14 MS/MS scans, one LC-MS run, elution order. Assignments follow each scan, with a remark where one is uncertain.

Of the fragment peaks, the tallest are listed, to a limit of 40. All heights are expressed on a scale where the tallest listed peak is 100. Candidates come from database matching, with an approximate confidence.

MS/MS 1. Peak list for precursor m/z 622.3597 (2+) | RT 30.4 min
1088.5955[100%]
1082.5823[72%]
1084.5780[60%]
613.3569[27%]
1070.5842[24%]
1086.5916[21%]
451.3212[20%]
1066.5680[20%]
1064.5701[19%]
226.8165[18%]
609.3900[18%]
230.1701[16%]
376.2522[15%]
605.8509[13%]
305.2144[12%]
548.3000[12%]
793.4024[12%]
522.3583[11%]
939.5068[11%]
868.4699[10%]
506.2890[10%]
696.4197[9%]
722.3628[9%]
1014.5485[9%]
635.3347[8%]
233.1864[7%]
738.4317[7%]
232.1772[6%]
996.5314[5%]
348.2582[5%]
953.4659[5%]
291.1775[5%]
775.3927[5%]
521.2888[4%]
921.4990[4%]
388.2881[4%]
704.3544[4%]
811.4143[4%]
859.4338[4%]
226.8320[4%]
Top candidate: [TMTpro]-GADTGSK[TMTpro]
Chance of being right: 45%
Runners-up: [TMTpro]-AASDGSK[TMTpro], probability 15%; [TMTpro]-AGDTGSK[TMTpro], probability 10%
Measured neutral mass: 1242.705 Da
Labelled peaks, assuming the first: 613.3569 is precursor-H2O(2+) | 451.3212 is y1 | 305.2144 is intact tag | 548.3000 is b3 | 793.4024 is b6 | 696.4197 is y4 | 775.3927 is b6-H2O

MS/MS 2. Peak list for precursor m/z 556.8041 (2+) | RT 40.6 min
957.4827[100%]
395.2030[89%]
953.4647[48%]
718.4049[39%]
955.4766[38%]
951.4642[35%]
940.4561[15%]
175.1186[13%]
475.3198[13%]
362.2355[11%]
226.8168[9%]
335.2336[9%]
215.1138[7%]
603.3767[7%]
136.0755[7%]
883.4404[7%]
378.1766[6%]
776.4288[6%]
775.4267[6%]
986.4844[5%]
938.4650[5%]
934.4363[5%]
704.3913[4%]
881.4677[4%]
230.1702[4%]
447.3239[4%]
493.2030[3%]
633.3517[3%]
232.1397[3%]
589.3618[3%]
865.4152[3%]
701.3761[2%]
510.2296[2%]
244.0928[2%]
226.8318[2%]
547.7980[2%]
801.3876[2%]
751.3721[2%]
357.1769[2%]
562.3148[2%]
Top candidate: [TMTpro]-GLQDYGR
Chance of being right: 99%
Formula: C42[13C]7H78N12[15N]2O15; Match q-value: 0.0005; Measured neutral mass: 1111.594 Da
Labelled peaks: 395.2030 is y3 | 718.4049 is b4 | 175.1186 is y1 | 475.3198 is b2 | 362.2355 is b1 | 215.1138 is y2-NH3 | 603.3767 is b3 | 136.0755 is imm(Y) | 378.1766 is y3-NH3 | 881.4677 is b5 | 447.3239 is a2 | 493.2030 is y4-NH3 | 232.1397 is y2 | 701.3761 is b4-NH3 | 510.2296 is y4 | 244.0928 is internal-QD | 547.7980 is precursor-H2O(2+) | 751.3721 is y6 | 357.1769 is internal-LQD

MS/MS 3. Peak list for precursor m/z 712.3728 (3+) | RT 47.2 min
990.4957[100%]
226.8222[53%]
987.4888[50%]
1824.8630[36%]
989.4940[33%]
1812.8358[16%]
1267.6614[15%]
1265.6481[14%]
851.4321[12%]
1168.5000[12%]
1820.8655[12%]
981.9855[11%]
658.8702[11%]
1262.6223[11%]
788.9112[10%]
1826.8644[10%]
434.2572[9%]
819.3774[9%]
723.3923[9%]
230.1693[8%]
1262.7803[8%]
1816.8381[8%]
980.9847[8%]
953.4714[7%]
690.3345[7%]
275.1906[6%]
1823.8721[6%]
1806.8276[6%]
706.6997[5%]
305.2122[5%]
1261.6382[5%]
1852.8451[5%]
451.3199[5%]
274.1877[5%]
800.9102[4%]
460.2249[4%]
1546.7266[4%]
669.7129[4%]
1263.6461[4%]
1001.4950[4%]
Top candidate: [TMTpro]-ETK[TMTpro]GYEEMVNNGR
Chance of being right: 99%
Formula: C78[13C]14H149N21[15N]4O30S; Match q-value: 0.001; Measured neutral mass: 2134.097 Da
Labelled peaks: 851.4321 is y12(2+) | 1168.5000 is y10 | 658.8702 is b6(2+) | 788.9112 is b8(2+) | 434.2572 is b1 | 819.3774 is y7 | 723.3923 is b7(2+) | 690.3345 is y6 | 706.6997 is precursor-NH3(3+) | 305.2122 is intact tag | 800.9102 is y11(2+) | 460.2249 is y4

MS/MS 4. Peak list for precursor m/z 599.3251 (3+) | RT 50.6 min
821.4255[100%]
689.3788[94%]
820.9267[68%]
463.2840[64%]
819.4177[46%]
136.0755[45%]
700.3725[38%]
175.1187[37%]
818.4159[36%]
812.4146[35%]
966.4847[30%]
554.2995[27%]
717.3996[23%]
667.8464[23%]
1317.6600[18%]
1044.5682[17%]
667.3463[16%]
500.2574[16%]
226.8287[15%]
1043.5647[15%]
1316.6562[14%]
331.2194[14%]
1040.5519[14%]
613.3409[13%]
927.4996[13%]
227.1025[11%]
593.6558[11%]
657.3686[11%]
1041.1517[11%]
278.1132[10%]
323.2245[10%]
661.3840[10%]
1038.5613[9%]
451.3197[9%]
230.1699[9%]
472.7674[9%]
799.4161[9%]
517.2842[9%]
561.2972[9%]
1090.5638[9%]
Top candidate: [TMTpro]-GTPEYNISLGERR
Chance of being right: 99%
Formula: C71[13C]7H127N21[15N]2O25; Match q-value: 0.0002; Measured neutral mass: 1794.953 Da
Labelled peaks: 689.3788 is b4 | 463.2840 is b2 | 136.0755 is imm(Y) | 700.3725 is y6-NH3 | 175.1187 is y1 | 966.4847 is b6 | 554.2995 is y9(2+) | 717.3996 is y6 | 667.8464 is y11(2+) M+1 | 1317.6600 is y11-NH3 M+1 | 667.3463 is y11(2+) | 500.2574 is y4-NH3 | 1316.6562 is y11-NH3 | 331.2194 is y2 | 613.3409 is y5-NH3 | 927.4996 is y8-NH3 | 227.1025 is internal-PE | 593.6558 is precursor-NH3(3+) | 278.1132 is internal-YN | 661.3840 is a4 | 472.7674 is y8(2+) | 517.2842 is y4 | 1090.5638 is y9-NH3

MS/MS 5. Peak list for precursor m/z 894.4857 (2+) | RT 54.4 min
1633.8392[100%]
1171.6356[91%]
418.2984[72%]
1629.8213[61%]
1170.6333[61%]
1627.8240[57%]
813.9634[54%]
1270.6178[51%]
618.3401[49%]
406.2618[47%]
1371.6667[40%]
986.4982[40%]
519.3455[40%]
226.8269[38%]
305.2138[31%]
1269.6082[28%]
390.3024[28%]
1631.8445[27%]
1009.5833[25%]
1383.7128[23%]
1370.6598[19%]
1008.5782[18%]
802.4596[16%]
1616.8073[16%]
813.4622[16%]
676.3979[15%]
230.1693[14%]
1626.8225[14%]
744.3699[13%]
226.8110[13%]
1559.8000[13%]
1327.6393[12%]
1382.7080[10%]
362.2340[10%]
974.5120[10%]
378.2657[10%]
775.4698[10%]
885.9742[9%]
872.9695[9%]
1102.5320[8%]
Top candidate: [TMTpro]-ITPADLEQNQQAR
Chance of being right: 90%
Formula: C69[13C]7H127N21[15N]2O26; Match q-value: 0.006; Measured neutral mass: 1786.957 Da
Labelled peaks: 418.2984 is b1 | 986.4982 is y8 | 519.3455 is b2 | 305.2138 is intact tag | 1269.6082 is y11 | 390.3024 is a1 | 1370.6598 is y12 | 802.4596 is b5 | 744.3699 is y6 | 885.9742 is precursor-NH3(2+)

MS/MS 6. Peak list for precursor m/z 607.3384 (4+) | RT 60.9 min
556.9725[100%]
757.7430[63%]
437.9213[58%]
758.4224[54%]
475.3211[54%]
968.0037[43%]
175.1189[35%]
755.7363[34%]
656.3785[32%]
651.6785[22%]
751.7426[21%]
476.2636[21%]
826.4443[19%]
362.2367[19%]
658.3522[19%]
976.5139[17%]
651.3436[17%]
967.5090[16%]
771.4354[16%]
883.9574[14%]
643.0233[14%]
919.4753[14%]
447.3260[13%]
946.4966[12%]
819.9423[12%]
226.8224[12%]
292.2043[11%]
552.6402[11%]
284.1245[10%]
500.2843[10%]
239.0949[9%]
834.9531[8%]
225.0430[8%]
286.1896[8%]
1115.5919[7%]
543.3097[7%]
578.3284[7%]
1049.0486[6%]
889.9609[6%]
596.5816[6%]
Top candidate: [TMTpro]-GIPADLEDRRVEITGPVER
Chance of being right: 99%
Formula: C98[13C]7H177N29[15N]2O34; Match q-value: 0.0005; Measured neutral mass: 2425.324 Da
Labelled peaks: 556.9725 is y14(3+) | 437.9213 is y11(3+) | 475.3211 is b2 | 968.0037 is y17-NH3(2+) | 175.1189 is y1 | 656.3785 is y11(2+) | 651.6785 is y17(3+) M+1 | 476.2636 is y12(3+) | 826.4443 is y14-NH3(2+) | 362.2367 is b1 | 658.3522 is y6 | 976.5139 is y17(2+) | 651.3436 is y17(3+) | 967.5090 is y17-H2O(2+) | 771.4354 is y7 | 883.9574 is y15-NH3(2+) | 643.0233 is b15(3+) | 919.4753 is y16-NH3(2+) | 447.3260 is a2 | 819.9423 is b12-NH3(2+) | 552.6402 is b12(3+) | 284.1245 is internal-PAD | 500.2843 is y4 | 834.9531 is y14(2+) | 1115.5919 is b8 | 578.3284 is y10(2+)

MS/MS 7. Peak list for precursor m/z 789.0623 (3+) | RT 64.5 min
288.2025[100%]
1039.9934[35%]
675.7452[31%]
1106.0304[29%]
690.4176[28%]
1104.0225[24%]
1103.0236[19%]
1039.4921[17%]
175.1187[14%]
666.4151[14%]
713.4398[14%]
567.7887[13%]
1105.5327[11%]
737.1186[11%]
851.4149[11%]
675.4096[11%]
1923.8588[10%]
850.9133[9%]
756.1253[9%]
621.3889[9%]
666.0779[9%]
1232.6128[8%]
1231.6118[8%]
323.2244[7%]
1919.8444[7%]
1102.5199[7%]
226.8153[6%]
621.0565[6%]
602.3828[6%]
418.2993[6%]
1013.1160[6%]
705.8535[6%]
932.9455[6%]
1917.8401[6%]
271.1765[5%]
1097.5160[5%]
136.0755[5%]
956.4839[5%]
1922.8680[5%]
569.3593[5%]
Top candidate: [TMTpro]-LSNERDDFQYQYVDIR
Chance of being right: 90%
Formula: C98[13C]7H158N26[15N]2O34; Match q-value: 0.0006; Measured neutral mass: 2364.165 Da
Labelled peaks: 288.2025 is y2 | 1039.9934 is b14(2+) M+1 | 1039.4921 is b14(2+) | 175.1187 is y1 | 567.7887 is b7(2+) | 851.4149 is b11(2+) M+1 | 850.9133 is b11(2+) | 1232.6128 is y9 M+1 | 1231.6118 is y9 | 418.2993 is b1 | 271.1765 is y2-NH3 | 136.0755 is imm(Y) | 956.4839 is y7

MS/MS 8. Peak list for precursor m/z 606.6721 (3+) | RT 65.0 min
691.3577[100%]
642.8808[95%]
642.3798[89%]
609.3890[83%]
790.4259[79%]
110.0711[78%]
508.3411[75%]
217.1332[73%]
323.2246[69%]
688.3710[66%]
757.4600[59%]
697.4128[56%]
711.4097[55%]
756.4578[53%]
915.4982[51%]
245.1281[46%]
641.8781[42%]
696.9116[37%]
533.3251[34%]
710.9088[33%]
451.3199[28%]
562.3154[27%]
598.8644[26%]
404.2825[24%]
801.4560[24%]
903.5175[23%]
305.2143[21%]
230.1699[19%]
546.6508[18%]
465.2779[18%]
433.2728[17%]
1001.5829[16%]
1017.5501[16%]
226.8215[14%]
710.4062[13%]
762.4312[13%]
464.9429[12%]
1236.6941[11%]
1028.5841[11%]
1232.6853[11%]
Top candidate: [TMTpro]-QEEVINIANIQSR
Chance of being right: 99%
Formula: C71[13C]7H133N21[15N]2O26; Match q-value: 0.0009; Measured neutral mass: 1816.994 Da
Labelled peaks: 691.3577 is b3 | 790.4259 is b4 | 688.3710 is y6 | 915.4982 is y8 | 562.3154 is b2 | 801.4560 is y7 | 903.5175 is b5 | 305.2143 is intact tag | 433.2728 is b1 | 1017.5501 is b6 | 762.4312 is a4 | 1028.5841 is y9

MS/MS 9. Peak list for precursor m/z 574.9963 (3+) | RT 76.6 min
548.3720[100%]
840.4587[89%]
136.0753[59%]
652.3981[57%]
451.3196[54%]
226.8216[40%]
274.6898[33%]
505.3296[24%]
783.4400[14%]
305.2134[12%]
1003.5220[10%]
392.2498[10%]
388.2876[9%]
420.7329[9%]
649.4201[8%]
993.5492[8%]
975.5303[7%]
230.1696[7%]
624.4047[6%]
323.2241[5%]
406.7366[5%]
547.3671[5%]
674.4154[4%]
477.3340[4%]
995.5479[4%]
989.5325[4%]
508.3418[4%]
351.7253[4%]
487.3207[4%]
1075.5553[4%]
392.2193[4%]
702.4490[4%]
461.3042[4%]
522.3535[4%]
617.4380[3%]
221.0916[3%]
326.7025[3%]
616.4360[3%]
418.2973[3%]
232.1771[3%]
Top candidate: [TMTpro]-SLFMGYATPK[TMTpro]
Chance of being right: 99%
Formula: C68[13C]14H129N13[15N]4O20S; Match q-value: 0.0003; Measured neutral mass: 1721.967 Da
Labelled peaks: 548.3720 is y2 | 840.4587 is b5 | 136.0753 is imm(Y) | 652.3981 is b3 | 451.3196 is y1 | 274.6898 is y2(2+) | 505.3296 is b2 | 783.4400 is b4 | 305.2134 is intact tag | 1003.5220 is b6 | 392.2498 is b1 | 649.4201 is y3 | 975.5303 is a6 | 624.4047 is a3 | 477.3340 is a2 | 351.7253 is y4-H2O(2+) | 487.3207 is b2-H2O | 702.4490 is y4-H2O | 221.0916 is internal-GY

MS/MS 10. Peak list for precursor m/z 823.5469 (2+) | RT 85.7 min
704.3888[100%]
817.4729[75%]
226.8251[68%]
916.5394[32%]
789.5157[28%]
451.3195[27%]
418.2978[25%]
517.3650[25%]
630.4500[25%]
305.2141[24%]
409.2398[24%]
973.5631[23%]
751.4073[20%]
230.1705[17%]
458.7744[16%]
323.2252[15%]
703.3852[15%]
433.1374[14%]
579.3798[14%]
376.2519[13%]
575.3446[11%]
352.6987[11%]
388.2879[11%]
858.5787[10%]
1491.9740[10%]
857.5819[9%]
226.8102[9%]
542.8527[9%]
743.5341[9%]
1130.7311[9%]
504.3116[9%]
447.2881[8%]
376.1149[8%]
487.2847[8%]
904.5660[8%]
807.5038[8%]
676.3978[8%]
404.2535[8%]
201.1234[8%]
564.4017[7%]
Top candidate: [TMTpro]-IVIINPLGAK[TMTpro]
Chance of being right: 99%
Formula: C65[13C]14H138N14[15N]4O18; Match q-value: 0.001; Measured neutral mass: 1645.079 Da
Labelled peaks: 789.5157 is y5 | 451.3195 is y1 | 418.2978 is b1 | 517.3650 is b2 | 630.4500 is b3 | 305.2141 is intact tag | 579.3798 is y3 | 857.5819 is b5 | 743.5341 is b4

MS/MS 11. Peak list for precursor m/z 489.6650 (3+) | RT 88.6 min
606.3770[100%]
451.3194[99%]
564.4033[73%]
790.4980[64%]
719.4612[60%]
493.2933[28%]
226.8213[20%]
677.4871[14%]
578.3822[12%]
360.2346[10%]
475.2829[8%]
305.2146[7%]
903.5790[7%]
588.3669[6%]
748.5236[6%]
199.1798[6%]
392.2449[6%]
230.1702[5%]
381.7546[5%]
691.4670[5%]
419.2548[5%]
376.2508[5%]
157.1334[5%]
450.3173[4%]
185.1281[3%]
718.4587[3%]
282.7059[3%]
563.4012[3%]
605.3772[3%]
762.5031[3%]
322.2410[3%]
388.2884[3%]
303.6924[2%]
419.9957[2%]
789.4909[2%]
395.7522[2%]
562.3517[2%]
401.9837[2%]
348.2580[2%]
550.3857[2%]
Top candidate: [TMTpro]-STLLALLK[TMTpro]
Chance of being right: 99%
Formula: C56[13C]14H125N11[15N]4O17; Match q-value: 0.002; Measured neutral mass: 1465.973 Da
Labelled peaks: 606.3770 is b3 | 451.3194 is y1 | 564.4033 is y2 | 790.4980 is b5 | 719.4612 is b4 | 493.2933 is b2 | 677.4871 is y3 | 578.3822 is a3 | 475.2829 is b2-H2O | 305.2146 is intact tag | 903.5790 is b6 | 588.3669 is b3-H2O | 748.5236 is y4 | 392.2449 is b1 | 691.4670 is a4 | 157.1334 is internal-LA-CO | 185.1281 is internal-LA | 282.7059 is y2(2+) | 762.5031 is a5

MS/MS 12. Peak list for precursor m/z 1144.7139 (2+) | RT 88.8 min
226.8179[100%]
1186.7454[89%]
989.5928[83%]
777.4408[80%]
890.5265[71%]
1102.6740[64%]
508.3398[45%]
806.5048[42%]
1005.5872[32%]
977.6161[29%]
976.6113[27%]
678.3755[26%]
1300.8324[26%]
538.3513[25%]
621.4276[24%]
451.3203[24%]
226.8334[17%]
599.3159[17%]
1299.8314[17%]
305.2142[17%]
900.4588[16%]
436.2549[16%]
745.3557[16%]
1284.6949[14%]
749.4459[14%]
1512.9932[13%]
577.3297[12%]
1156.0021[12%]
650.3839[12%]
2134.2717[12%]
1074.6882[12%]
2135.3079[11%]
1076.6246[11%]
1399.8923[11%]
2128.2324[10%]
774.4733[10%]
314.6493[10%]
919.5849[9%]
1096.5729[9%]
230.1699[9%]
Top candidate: [TMTpro]-GTNTVIVLPIGIGQLGK[TMTpro]
Chance of being right: 99%
Formula: C92[13C]14H184N22[15N]4O28; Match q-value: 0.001; Measured neutral mass: 2287.413 Da
Labelled peaks: 1186.7454 is y9 | 989.5928 is b7 | 777.4408 is b5 | 890.5265 is b6 | 1102.6740 is b8 | 508.3398 is y2 | 806.5048 is y5 | 977.6161 is y7 M+1 | 976.6113 is y7 | 678.3755 is b4 | 1300.8324 is y10 M+1 | 621.4276 is y3 | 451.3203 is y1 | 1299.8314 is y10 | 305.2142 is intact tag | 749.4459 is a5 | 577.3297 is b3 | 1074.6882 is a8 | 919.5849 is y6

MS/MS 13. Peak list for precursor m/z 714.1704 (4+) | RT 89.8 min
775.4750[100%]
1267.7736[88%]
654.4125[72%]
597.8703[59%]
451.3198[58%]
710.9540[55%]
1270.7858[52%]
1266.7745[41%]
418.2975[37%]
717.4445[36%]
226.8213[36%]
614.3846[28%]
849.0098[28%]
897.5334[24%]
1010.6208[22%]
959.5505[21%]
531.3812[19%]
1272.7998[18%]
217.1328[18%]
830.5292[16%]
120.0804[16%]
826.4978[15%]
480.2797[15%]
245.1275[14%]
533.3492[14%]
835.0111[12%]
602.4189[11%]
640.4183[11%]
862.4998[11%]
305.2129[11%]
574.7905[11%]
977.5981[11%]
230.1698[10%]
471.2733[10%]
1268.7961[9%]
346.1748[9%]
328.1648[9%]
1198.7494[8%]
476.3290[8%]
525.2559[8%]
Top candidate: [TMTpro]-TK[TMTpro]LNELLEFPTPFTYK[TMTpro]
Chance of being right: 99%
Formula: C117[13C]21H216N22[15N]6O35; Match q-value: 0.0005; Measured neutral mass: 2852.652 Da
Labelled peaks: 775.4750 is b8(2+) | 654.4125 is b6(2+) | 597.8703 is b5(2+) | 451.3198 is y1 | 710.9540 is b7(2+) | 614.3846 is y2 | 849.0098 is b9(2+) | 897.5334 is b10(2+) | 959.5505 is y5 | 217.1328 is internal-FP-CO | 120.0804 is imm(F) | 480.2797 is y5(2+) | 245.1275 is internal-FP | 533.3492 is b4(2+) | 862.4998 is y4 | 305.2129 is intact tag | 471.2733 is y5-H2O(2+) | 346.1748 is internal-FPT | 328.1648 is internal-FPT-H2O | 476.3290 is b3(2+)

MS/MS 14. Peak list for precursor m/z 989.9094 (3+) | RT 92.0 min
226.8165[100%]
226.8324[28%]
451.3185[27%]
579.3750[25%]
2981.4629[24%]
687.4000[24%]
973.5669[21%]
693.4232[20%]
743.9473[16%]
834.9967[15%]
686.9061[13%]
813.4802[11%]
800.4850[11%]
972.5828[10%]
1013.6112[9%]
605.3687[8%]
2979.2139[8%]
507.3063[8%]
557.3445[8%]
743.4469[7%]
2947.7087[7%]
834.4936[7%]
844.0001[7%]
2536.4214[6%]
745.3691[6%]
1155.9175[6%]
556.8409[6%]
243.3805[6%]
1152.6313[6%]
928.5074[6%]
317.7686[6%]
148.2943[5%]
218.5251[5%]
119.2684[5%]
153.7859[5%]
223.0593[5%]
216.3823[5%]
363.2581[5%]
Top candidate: [TMTpro]-RPQVLDVPYLLSIQLDSFQK[TMTpro]
Chance of being right: 90%
Formula: C125[13C]14H225N29[15N]4O37; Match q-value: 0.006; Measured neutral mass: 2966.706 Da
Labelled peaks: 451.3185 is y1 | 579.3750 is y2 | 834.9967 is b12-NH3(2+) | 686.9061 is b9(2+) | 813.4802 is y4 | 1013.6112 is b6 | 605.3687 is b8(2+) | 507.3063 is b6(2+) | 557.3445 is b7(2+) M+1 | 743.4469 is b10(2+) | 834.4936 is b12-H2O(2+) | 556.8409 is b7(2+) | 1152.6313 is y7-NH3 | 928.5074 is y5

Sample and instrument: Proteolytic enzyme: trypsin. Data acquired on Orbitrap Fusion Lumos.